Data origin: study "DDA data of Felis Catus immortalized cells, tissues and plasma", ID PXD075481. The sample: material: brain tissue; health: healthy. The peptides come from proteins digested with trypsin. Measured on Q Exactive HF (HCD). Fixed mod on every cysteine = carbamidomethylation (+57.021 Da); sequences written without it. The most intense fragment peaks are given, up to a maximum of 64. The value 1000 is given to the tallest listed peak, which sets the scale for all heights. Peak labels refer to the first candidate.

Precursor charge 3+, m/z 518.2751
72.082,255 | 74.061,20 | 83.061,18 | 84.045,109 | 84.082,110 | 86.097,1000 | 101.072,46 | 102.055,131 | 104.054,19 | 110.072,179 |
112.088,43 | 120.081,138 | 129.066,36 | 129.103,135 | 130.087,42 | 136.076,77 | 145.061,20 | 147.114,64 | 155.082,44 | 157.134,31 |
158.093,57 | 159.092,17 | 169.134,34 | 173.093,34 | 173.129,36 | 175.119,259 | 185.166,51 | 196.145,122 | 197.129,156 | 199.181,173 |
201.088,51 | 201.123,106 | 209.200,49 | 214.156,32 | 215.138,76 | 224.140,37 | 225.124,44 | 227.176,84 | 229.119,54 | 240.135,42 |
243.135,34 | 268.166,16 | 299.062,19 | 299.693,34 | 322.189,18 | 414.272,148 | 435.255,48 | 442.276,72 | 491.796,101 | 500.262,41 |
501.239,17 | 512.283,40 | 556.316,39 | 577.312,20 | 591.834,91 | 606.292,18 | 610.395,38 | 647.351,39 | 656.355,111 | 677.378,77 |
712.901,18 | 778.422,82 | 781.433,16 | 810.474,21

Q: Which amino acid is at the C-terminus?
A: The residue is arginine (R).

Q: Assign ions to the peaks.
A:
| m/z | ion |
|---|---|
| 84.045 | Imm-E-H2O |
| 86.097 | Imm-L/I |
| 101.072 | a1 |
| 102.055 | Imm-E |
| 112.088 | Imm-R-NH3 |
| 155.082 | internal PG |
| 158.093 | y1-NH3 |
| 173.093 | internal EA-CO |
| 175.119 | y1 |
| 201.088 | internal EA |
| 214.156 | a2 |
| 215.138 | internal LE-CO |
| 224.140 | b2-H2O |
| 225.124 | b2-NH3 |
| 243.135 | internal LE |
| 268.166 | internal PGL |
| 299.693 | y5²⁺ |
| 435.255 | y8²⁺ |
| 442.276 | y4 |
| 491.796 | y9²⁺ |
| 512.283 | p-H2O³⁺ |
| 556.316 | y10²⁺ |
| 591.834 | y11²⁺ |
| 647.351 | y12-H2O²⁺ |
| 656.355 | y12²⁺ |
| 712.901 | y13²⁺ |
| 781.433 | y7-NH3 |

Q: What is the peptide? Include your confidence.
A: QLEAELAAERPGLR
Confidence: probable, 90%

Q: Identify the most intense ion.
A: Peak m/z 86.097 -> Imm-L/I: the immonium ion of leucine or isoleucine.

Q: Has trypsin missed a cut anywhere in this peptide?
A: None present.

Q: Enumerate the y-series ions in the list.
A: y1, y4, y5, y8, y9, y10, y11, y12 and y13.